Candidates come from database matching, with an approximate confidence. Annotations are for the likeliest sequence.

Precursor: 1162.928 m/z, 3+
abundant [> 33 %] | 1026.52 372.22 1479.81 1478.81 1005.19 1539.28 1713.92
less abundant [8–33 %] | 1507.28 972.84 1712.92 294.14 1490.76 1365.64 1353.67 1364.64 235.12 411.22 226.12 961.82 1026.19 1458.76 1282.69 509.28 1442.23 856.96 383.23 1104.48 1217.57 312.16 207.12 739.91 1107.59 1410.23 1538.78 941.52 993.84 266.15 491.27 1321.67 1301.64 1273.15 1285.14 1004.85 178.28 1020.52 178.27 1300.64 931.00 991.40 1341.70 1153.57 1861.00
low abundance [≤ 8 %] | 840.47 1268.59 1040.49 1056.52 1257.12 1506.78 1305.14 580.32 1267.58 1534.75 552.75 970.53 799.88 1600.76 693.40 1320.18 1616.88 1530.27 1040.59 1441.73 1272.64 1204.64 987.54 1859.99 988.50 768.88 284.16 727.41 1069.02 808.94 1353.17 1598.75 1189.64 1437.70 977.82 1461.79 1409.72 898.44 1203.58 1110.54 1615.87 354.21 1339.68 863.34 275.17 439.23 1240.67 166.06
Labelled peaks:
mz,ion
275.17,y2+ +QK
372.22,y3+ +P
509.28,y4+ +H
580.32,y5+ +A
693.40,y6+ +L
840.47,y7+ +F
941.52,y8+ +T
1040.59,y9+ +V
1282.69,y11+ +NQ
1478.81,y13+ +PV
739.91,y13++
1615.87,y14+ +H
1712.92,y15+ +P
856.96,y15++
1859.99,y16+ +F
1441.73,y24++
1538.78,y26++ +PP
312.16,b3+ +[Gln->pyro-Glu]-QTV
411.22,b4+ +V
354.21,y3-H2O+
491.27,y4-H2O+
1461.79,y13-NH3+
1409.72,y24-CH4SO++
1506.78,y26-CH4SO++
1530.27,y26-NH3++
294.14,b3-H2O+
284.16,a3+
383.23,a4+
439.23,int PVNQ
1410.23,y24-CH4SO++ M+1
1442.23,y24++ M+1
1479.81,y13+ M+1
1539.28,y26++ M+1
1616.88,y14+ M+1
1713.92,y15+ M+1
1861.00,y16+ M+1
Plausible peptides:
#1 [Gln->pyro-Glu]-QTVVPPPM[Oxidation]C[Carbamidomethyl]TYQLLFPHPVNQVTFLAHPQK [99%]
Modifications: cyclisation to pyroglutamate on the N-terminus, oxidation on M8 and carbamidomethylation on C9
Chemical formula: C162H244N40O42S2
Theoretical neutral mass: 3485.7628 Da
Backbone bonds with an ion: 16 of 29
Neutral mass: 3485.762 Da
Stretches of unproven order: Q1-V3, P7-L14, P18-V19, N20-Q21, Q29-K30

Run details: The sample was digested using trypsin. For these measurements the instrument was Orbitrap Fusion Lumos.